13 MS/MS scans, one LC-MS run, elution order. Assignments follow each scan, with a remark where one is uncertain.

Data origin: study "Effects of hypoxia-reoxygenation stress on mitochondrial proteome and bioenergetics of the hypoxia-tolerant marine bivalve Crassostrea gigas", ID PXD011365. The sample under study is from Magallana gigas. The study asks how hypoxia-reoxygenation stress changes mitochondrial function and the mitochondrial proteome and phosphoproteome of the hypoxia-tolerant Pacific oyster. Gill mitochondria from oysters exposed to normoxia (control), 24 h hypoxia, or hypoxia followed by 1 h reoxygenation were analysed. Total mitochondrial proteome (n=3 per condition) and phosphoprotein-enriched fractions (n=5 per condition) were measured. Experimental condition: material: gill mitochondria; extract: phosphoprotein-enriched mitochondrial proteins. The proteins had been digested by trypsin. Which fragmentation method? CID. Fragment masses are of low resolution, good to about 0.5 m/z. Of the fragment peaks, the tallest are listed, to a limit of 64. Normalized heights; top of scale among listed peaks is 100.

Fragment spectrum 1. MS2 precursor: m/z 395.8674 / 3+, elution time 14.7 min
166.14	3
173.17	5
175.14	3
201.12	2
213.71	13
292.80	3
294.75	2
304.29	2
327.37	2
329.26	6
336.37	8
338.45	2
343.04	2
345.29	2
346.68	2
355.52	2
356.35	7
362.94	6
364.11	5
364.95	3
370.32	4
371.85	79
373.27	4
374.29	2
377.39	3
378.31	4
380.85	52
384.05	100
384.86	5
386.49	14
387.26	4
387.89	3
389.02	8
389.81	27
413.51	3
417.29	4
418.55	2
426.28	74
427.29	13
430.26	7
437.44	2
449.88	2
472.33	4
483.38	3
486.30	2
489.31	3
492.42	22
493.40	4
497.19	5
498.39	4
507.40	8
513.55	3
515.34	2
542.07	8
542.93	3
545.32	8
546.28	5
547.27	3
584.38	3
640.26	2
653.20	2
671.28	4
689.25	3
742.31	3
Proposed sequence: TAEAAASSAPPGR (high)
Modifications: none; Formula: C48H80N16O19; Calculated monoisotopic mass: 1184.5786 Da; Explained intensity: 48%; Termini: one end was not made by the enzyme; Residues whose order the peaks leave open: T1-A2, E3-A4, P11-G12
Peak labels: b2 = 173.17 | y1 = 175.14 | y4^2+ = 213.71 | y3 = 329.26 | y8^2+ = 371.85 | b4 = 373.27 | b9^2+ = 380.85 | precursor-H2O^3+ = 389.81 | y4 = 426.28 | y4 iso1 = 427.29 | y11^2+ = 507.40 | b6 = 515.34 | b8 = 689.25

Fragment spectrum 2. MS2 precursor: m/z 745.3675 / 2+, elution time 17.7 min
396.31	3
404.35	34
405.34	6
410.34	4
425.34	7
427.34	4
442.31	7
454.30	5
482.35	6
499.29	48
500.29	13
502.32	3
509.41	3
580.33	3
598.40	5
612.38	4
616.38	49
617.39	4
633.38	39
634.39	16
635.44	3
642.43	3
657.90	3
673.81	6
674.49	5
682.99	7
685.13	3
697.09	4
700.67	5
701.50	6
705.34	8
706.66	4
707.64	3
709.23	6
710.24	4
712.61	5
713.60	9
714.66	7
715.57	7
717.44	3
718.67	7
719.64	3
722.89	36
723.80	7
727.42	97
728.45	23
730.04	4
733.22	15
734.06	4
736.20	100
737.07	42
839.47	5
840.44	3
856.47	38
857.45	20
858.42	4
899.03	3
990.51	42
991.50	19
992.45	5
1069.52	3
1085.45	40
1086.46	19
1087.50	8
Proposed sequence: RVQDLEDNDKTR at M+1 (medium); else RVQ[Deamidated]DLEDNDKTR (very low)
The extra dalton could be deamidation or an isotope peak.
Peak labels (top candidate): y3 = 404.35 | y3 iso1 = 405.34 | b4-NH3 = 482.35 | b4 = 499.29 | b4 iso1 = 500.29 | y4-NH3 = 502.32 | b5 = 612.38 | y5-NH3 = 616.38 | y5 = 633.38 | y5 iso1 = 634.39 | precursor-H2O^2+ = 736.20 | b7-NH3 = 839.47 | b7-NH3 iso1 = 840.44 | b7 = 856.47 | b7 iso1 = 857.45 | y8 = 990.51 | y8 iso1 = 991.50 | b9 = 1085.45 | b9 iso1 = 1086.46

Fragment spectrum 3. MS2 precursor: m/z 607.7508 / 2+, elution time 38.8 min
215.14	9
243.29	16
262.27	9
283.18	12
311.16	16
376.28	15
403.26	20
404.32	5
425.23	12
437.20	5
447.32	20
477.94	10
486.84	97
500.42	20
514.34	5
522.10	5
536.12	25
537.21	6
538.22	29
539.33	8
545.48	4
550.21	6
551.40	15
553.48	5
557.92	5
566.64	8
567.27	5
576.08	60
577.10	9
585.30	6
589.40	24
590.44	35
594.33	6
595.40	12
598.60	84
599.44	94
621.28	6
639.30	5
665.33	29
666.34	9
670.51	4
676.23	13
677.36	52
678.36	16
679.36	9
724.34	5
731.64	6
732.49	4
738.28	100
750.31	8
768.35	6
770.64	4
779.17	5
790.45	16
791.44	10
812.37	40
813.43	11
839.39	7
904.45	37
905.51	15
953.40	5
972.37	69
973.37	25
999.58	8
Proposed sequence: IEC[Carbamidomethyl]FEC[Carbamidomethyl]NSR (high)
Modifications: carbamidomethylation on C3 and carbamidomethylation on C6; Formula: C48H75N15O18S2; Calculated monoisotopic mass: 1213.4856 Da; Explained intensity: 38%; Termini: one end was not made by the enzyme; Residues whose order the peaks leave open: S8-R9
Peak labels: a2 = 215.14 | b2 = 243.29 | y2 = 262.27 | y3 = 376.28 | b3 = 403.26 | b3 iso1 = 404.32 | y7^2+ = 486.84 | b4 = 550.21 | y8^2+ = 551.40 | precursor-H2O^2+ = 598.60 | y5 = 665.33 | y5 iso1 = 666.34 | b5 = 679.36 | y6 = 812.37 | y6 iso1 = 813.43 | b6 = 839.39 | b7 = 953.40 | y7 = 972.37 | y7 iso1 = 973.37

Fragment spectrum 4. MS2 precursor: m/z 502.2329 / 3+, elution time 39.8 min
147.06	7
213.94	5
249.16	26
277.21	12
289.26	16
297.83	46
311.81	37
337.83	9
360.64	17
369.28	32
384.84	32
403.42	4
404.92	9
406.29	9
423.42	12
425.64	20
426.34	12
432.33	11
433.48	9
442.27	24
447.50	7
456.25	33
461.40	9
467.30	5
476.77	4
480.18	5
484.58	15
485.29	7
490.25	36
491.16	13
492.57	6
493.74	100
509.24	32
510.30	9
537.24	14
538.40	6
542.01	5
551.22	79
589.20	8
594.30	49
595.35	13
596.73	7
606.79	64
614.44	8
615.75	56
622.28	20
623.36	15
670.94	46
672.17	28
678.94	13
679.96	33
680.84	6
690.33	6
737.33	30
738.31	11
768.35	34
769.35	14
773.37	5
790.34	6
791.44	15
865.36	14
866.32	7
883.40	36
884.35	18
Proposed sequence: HEQNIDC[Propionamide]GGGYIK (fairly high)
Modifications: propionamide on C7; Formula: C63H97N19O22S; Calculated monoisotopic mass: 1503.6776 Da; Explained intensity: 51%; Residues whose order the peaks leave open: H1-N4, G10-I12
Peak labels: y1 = 147.06 | b2-H2O = 249.16 | y6^2+ = 297.83 | b5^2+ = 311.81 | b6-NH3^2+ or b6-H2O^2+ = 360.64 | b6^2+ = 369.28 | y7^2+ = 384.84 | y8^2+ = 442.27 | b7^2+ = 456.25 | y4 = 480.18 | b8^2+ = 484.58 | b4 = 509.24 | b4 iso1 = 510.30 | y5 = 537.24 | y5 iso1 = 538.40 | y6 = 594.30 | y6 iso1 = 595.35 | b11-H2O^2+ = 614.44 | b5 = 622.28 | b12-H2O^2+ = 670.94 | b12^2+ = 679.96 | b6 = 737.33 | b6 iso1 = 738.31 | y7 = 768.35 | y7 iso1 = 769.35 | y8-H2O = 865.36 | y8 = 883.40 | y8 iso1 = 884.35

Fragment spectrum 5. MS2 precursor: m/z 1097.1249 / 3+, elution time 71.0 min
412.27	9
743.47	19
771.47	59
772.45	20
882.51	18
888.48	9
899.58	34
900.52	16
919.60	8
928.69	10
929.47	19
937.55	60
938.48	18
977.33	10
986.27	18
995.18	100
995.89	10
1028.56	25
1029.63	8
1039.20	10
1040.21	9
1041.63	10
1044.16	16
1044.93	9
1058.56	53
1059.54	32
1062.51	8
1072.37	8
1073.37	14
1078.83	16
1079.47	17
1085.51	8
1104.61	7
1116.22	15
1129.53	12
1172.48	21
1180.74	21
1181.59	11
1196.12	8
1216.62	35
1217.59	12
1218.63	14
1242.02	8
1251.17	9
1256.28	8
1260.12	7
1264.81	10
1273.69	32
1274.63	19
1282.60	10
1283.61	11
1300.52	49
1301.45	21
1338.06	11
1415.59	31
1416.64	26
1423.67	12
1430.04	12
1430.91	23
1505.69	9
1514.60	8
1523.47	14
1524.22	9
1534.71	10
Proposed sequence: EWNPSEDAENQDPNESTESTEQPTEEAPK at M+1 (medium); else EWNPSEDAENQDPN[Deamidated]ESTESTEQPTEEAPK (very low)
Taxon: Magallana gigas
Peak labels (top candidate): b3-H2O = 412.27 | b6 = 743.47 | y7 = 771.47 | y7 iso1 = 772.45 | y8-NH3 = 882.51 | y8 = 899.58 | y8 iso1 = 900.52 | b8 = 929.47 | y17^2+ = 937.55 | y18^2+ = 995.18 | y9 = 1028.56 | y9 iso1 = 1029.63 | b9 = 1058.56 | b9 iso1 = 1059.54 | y20^2+ = 1116.22 | y10 = 1129.53 | b10 = 1172.48 | y21^2+ = 1180.74 | y11 = 1216.62 | y11 iso1 = 1217.59 | y23^2+ = 1273.69 | b11-H2O = 1282.60 | b11-NH3 = 1283.61 | b11 = 1300.52 | b11 iso1 = 1301.45 | y24^2+ = 1338.06 | b12 = 1415.59 | b12 iso1 = 1416.64 | y26^2+ = 1430.04 | b27^2+ = 1523.47

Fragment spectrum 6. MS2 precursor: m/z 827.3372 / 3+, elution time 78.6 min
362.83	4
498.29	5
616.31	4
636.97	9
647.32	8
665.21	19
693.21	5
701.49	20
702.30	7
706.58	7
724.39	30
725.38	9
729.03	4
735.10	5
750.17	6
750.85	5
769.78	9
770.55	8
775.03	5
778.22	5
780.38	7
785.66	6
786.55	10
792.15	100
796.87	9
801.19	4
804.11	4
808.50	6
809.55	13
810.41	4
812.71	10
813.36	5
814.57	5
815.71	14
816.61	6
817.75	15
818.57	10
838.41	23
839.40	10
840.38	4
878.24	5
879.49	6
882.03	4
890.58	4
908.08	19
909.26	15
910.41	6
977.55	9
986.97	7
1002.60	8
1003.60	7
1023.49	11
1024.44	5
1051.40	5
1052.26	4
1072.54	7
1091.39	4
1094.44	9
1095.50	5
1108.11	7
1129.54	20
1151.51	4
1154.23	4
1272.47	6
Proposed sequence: SC[Carbamidomethyl]C[Carbamidomethyl]TGVDQSNYIANANPEC[Carbamidomethyl]YR at M+1 (medium); else SC[Carbamidomethyl]C[Carbamidomethyl]TGVDQSNYIAN[Deamidated]ANPEC[Carbamidomethyl]YR (very low); else SC[Carbamidomethyl]C[Carbamidomethyl]TGVDQSNYIANAN[Deamidated]PEC[Carbamidomethyl]YR (very low)
Peak labels (top candidate): b11^2+ = 636.97 | b6-H2O = 647.32 | b6 = 665.21 | b12^2+ = 693.21 | y5 = 724.39 | y5 iso1 = 725.38 | b7 = 780.38 | y13^2+ = 786.55 | y6 = 838.41 | y6 iso1 = 839.40 | y15^2+ = 908.08 | y8 = 1023.49 | y8 iso1 = 1024.44 | b10-H2O = 1091.39 | y9 = 1094.44 | y9 iso1 = 1095.50 | b11 = 1272.47

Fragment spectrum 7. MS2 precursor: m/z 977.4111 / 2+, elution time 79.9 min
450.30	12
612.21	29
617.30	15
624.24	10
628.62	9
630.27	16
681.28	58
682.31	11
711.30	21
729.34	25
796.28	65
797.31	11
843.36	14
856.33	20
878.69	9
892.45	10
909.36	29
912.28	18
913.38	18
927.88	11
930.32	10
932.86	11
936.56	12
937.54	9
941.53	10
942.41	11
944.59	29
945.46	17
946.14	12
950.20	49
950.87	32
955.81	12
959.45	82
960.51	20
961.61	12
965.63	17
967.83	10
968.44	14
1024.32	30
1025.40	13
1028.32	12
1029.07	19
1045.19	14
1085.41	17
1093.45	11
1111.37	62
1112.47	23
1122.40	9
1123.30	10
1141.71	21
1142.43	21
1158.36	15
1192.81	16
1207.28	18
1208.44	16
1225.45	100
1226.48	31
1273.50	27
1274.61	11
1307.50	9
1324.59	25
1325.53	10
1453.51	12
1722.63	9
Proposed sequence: ELEEEVNSDLDGC[Propionamide]M[Oxidation]AGR (fairly high)
Modifications: propionamide on C13 and oxidation on M14; Formula: C76H124N22O34S2; Calculated monoisotopic mass: 1952.8092 Da; Explained intensity: 58%; Taxon: Magallana gigas; Residues whose order the peaks leave open: E1-L2, M14-A15, G16-R17
Peak labels: y4 = 450.30 | b5-H2O = 612.21 | y5 = 624.24 | b5 = 630.27 | y6 = 681.28 | y6 iso1 = 682.31 | b6-H2O = 711.30 | b6 = 729.34 | y7 = 796.28 | y7 iso1 = 797.31 | b7 = 843.36 | y15^2+ = 856.33 | y8 = 909.36 | b8-H2O = 912.28 | b8-NH3 = 913.38 | b8 = 930.32 | precursor-H2O^2+ = 968.44 | y9 = 1024.32 | y9 iso1 = 1025.40 | b9-NH3 = 1028.32 | y10-H2O = 1093.45 | y10 = 1111.37 | y10 iso1 = 1112.47 | b10 = 1158.36 | y11 = 1225.45 | y11 iso1 = 1226.48 | b11 = 1273.50 | b11 iso1 = 1274.61 | y12-NH3 = 1307.50 | y12 = 1324.59 | y12 iso1 = 1325.53 | y13 = 1453.51 | b15 = 1722.63

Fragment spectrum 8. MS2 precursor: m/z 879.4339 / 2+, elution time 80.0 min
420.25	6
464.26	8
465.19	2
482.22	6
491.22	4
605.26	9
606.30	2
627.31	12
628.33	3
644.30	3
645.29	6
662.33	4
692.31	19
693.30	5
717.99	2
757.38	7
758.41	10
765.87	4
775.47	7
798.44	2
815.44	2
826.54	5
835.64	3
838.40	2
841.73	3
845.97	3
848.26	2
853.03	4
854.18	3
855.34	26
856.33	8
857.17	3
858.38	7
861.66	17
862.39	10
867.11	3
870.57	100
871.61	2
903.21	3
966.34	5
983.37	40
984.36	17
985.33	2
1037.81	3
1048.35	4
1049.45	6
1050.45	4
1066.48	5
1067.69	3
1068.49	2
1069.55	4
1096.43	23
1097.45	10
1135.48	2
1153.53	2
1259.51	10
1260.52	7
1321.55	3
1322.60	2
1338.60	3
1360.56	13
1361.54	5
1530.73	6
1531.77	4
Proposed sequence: QVGLTYIQYSNAC[Propionamide]AR (medium)
Peak labels: y3 = 420.25 | b5-NH3 = 482.22 | y4 = 491.22 | y5 = 605.26 | y5 iso1 = 606.30 | b6-H2O = 644.30 | b6-NH3 = 645.29 | b6 = 662.33 | y6 = 692.31 | y6 iso1 = 693.30 | b7-H2O = 757.38 | b7-NH3 = 758.41 | y13^2+ = 765.87 | b7 = 775.47 | y14^2+ = 815.44 | y7-NH3 = 838.40 | y7 = 855.34 | y7 iso1 = 856.33 | precursor-H2O^2+ = 870.57 | y8-NH3 = 966.34 | y8 = 983.37 | y8 iso1 = 984.36 | b9-NH3 = 1049.45 | b9-NH3 iso1 = 1050.45 | b9 = 1066.48 | y9 = 1096.43 | y9 iso1 = 1097.45 | b10-H2O = 1135.48 | b10 = 1153.53 | y10 = 1259.51 | y10 iso1 = 1260.52 | b12-NH3 = 1321.55 | b12-NH3 iso1 = 1322.60 | b12 = 1338.60 | y11 = 1360.56 | y11 iso1 = 1361.54 | y13 = 1530.73 | y13 iso1 = 1531.77

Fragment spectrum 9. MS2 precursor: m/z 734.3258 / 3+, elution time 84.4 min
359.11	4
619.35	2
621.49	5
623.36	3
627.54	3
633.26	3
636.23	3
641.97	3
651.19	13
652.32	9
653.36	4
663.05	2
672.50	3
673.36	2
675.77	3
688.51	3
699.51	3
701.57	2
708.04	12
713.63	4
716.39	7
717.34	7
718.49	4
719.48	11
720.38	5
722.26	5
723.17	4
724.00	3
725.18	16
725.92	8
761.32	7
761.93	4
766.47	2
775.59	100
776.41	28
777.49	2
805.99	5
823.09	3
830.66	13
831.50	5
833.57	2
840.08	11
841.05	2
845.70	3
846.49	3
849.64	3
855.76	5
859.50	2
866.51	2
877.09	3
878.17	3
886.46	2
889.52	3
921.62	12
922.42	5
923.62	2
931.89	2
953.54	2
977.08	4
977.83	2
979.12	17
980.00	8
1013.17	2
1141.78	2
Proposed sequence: GWDYEPPDNETHVGADIER at M+1 (medium)
Peak labels: b3 = 359.11 | b5-H2O = 633.26 | b5 = 651.19 | y14^2+ = 775.59 | y15^2+ = 840.08 | y16^2+ = 921.62 | y17^2+ = 979.12

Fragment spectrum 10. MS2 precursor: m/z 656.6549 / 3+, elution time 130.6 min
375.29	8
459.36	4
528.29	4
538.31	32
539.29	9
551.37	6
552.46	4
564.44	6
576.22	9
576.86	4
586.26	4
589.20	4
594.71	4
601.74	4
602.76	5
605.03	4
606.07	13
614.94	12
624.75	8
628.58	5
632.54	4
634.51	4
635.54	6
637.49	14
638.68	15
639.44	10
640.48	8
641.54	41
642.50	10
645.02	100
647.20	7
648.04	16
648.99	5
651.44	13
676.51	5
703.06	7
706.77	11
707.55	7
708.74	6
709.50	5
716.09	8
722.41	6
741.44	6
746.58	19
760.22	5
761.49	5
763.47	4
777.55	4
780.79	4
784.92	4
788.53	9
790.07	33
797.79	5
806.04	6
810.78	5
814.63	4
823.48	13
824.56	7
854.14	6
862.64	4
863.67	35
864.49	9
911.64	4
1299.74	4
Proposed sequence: ELFSSMAHLETALYAER (high)
Modifications: none; Formula: C87H134N22O28S; Calculated monoisotopic mass: 1966.9459 Da; Explained intensity: 38%; Termini: one end was not made by the enzyme; Residues whose order the peaks leave open: E1-L2, A7-E10, A15-R17
Peak labels: y3 = 375.29 | b4-H2O = 459.36 | y4 = 538.31 | y4 iso1 = 539.29 | y15^3+ = 576.22 | b11-H2O^2+ = 614.94 | y11^2+ = 637.49 | y5 = 651.44 | y12^2+ = 703.06 | b13-H2O^2+ = 706.77 | b13^2+ = 716.09 | y6 = 722.41 | y13^2+ = 746.58 | b14-H2O^2+ = 788.53 | y14^2+ = 790.07 | y7 = 823.48 | y7 iso1 = 824.56 | y15^2+ = 863.67

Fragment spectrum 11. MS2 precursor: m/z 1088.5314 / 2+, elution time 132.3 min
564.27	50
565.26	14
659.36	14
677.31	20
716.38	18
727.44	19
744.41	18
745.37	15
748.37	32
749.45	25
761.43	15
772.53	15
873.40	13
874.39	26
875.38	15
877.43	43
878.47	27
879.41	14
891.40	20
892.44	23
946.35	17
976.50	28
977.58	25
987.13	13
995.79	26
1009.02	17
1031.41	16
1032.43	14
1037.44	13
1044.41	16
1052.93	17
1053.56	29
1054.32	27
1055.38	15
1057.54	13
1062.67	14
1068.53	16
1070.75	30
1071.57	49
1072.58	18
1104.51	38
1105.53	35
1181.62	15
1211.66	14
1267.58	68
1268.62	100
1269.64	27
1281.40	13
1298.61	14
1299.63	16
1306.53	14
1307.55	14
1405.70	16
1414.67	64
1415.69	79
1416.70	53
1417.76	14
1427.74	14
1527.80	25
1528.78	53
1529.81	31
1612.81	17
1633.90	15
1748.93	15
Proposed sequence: ANQNGYLFYQVEAIC[Carbamidomethyl]GSLK at M+1 (fairly high); else ANQN[Deamidated]GYLFYQVEAIC[Carbamidomethyl]GSLK (very low)
The extra dalton could be deamidation or an isotope peak.
Modifications: carbamidomethylation on C15; Formula: C97H147N25O30S; Calculated monoisotopic mass: 2174.0466 Da; Explained intensity: 38%; Residues whose order the peaks leave open: A1-N4, G5-Y6, C15-K19
Peak labels (top candidate): y5 = 564.27 | y5 iso1 = 565.26 | y6-H2O = 659.36 | y6 = 677.31 | b7-NH3 = 744.41 | y7 = 748.37 | b7 = 761.43 | y15^2+ = 874.39 | y8 = 877.43 | y8 iso1 = 878.47 | b8-NH3 = 891.40 | y9 = 976.50 | b9 = 1071.57 | b9 iso1 = 1072.58 | y10 = 1104.51 | b10-H2O = 1181.62 | y11 = 1267.58 | b11 = 1298.61 | y12 = 1414.67 | b12 = 1427.74 | y13 = 1527.80

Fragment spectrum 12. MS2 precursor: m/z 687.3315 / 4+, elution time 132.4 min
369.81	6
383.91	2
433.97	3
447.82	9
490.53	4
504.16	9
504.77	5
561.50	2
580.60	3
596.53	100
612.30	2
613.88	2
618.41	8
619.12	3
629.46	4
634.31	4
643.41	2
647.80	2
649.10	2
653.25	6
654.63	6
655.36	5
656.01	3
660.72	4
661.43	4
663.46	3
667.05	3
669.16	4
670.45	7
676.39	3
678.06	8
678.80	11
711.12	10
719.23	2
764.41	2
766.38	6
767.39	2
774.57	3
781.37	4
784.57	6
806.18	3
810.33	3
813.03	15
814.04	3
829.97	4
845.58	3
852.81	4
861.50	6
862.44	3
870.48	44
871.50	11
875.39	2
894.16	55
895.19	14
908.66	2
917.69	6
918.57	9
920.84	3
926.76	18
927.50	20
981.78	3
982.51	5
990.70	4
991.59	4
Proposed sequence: C[Carbamidomethyl]MVQC[Carbamidomethyl]SQLSTGKPM[Oxidation]IDLTRTFQ[Deamidated]K (very low); else C[Carbamidomethyl]MVQC[Carbamidomethyl]SQLSTGKPM[Oxidation]IDLTR[Deamidated]TFQK (very low)
Too few site-determining ions to place the modification firmly.
Peak labels (top candidate): y7^2+ or b7^2+ = 447.82 | b8^2+ = 504.16 | y16^3+ = 618.41 | b5 = 678.80 | b14^2+ or y21-H2O^3+ = 813.03 | y15^2+ = 870.48 | b7 or y7 = 894.16 | b16^2+ or y16^2+ = 926.76

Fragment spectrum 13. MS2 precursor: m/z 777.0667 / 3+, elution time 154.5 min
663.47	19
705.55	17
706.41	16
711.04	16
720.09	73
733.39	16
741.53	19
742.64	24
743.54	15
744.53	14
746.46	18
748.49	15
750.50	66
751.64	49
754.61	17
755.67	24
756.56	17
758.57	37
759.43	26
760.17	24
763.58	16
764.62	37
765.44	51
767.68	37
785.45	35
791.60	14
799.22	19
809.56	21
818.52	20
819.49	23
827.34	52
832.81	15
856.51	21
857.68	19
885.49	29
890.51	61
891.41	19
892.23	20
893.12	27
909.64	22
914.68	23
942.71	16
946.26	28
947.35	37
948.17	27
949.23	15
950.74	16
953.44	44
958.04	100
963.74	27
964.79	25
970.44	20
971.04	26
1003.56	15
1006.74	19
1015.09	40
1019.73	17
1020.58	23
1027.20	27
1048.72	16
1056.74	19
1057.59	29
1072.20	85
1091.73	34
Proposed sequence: NYADHIIPSISNIC[Carbamidomethyl]DLILEK at M+1 (low)
Peak labels: b12^2+ = 663.47 | b13^2+ = 720.09 | b7 = 827.34 | y7 = 890.51 | y7 iso1 = 891.41 | b17^2+ = 970.44 | y8 = 1003.56 | b18^2+ = 1027.20 | b19^2+ = 1091.73